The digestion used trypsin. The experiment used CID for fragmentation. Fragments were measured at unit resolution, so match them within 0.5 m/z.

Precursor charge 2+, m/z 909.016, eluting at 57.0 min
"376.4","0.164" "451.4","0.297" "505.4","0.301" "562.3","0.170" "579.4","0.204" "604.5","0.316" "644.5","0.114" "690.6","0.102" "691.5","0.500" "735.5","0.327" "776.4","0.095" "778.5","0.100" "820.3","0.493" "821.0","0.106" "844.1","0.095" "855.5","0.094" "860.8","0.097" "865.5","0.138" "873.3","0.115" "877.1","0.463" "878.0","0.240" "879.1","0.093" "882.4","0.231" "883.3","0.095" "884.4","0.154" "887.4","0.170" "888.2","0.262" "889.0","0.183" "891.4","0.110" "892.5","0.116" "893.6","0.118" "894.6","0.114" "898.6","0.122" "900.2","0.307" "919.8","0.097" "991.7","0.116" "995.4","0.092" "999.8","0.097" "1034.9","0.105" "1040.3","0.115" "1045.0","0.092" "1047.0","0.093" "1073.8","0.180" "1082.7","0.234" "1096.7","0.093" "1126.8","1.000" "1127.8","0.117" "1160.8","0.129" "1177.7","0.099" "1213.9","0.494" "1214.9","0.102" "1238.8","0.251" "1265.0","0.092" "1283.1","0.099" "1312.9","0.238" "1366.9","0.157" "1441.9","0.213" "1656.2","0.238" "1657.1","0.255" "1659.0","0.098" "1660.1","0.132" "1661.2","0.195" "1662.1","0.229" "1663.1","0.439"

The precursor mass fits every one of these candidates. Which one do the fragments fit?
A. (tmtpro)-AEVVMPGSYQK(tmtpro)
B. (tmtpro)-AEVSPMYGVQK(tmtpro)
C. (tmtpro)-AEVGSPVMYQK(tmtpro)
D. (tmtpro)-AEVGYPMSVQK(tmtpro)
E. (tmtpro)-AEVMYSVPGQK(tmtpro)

Pick B, (tmtpro)-AEVSPMYGVQK(tmtpro).

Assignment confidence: 0.99
Peaks accounted for: y1 at 451.4, y2 at 579.4, y4 at 735.5, y5 at 898.6, y7 at 1126.8, y8 at 1213.9, y9 at 1312.9, y10 at 1441.9, b1 at 376.4, b2 at 505.4, b3 at 604.5, b4 at 691.5, b6 at 919.8, b7 at 1082.7, b9 at 1238.8, b10 at 1366.9, parent-H2O^2 at 900.2, y7+i at 1127.8, y8+i at 1214.9